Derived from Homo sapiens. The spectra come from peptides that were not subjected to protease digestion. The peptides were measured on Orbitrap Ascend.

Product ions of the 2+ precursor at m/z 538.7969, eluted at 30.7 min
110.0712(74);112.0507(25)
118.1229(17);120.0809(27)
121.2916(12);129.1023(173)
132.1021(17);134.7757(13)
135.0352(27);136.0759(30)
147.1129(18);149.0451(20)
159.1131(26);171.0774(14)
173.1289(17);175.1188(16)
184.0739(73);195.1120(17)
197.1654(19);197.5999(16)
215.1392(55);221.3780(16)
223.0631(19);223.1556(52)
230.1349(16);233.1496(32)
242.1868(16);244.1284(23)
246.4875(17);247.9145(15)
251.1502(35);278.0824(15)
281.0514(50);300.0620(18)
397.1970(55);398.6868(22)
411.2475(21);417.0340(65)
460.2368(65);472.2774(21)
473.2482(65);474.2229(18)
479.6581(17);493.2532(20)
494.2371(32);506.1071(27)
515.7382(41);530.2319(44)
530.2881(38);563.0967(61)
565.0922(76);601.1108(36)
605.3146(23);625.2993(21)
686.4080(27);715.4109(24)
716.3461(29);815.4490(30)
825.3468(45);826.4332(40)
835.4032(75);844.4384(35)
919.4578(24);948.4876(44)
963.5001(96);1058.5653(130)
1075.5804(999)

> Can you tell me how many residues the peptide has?
A total of 9 residues.

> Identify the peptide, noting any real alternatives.
KLTEDKETL (prob. 0.99)

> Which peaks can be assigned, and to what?
132.1021: y(1)
215.1392: y(2)-H2O
233.1496: y(2)
242.1868: b(2)
472.2774: b(4)
473.2482: b(8)²⁺
530.2881: parent-NH3²⁺
605.3146: y(5)
716.3461: y(6)-H2O
826.4332: b(7)-H2O
835.4032: y(7)
844.4384: b(7)
948.4876: y(8)

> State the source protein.
Gamma-tubulin complex component 2 (TUBGCP2, Q9BSJ2), residues 87 to 95.

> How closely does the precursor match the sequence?
Since the calculated m/z is 538.7953, the error works out to +2.9 ppm.

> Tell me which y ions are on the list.
y1, y2, y5, y7 and y8.

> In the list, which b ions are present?
b2, b4, b7 and b8.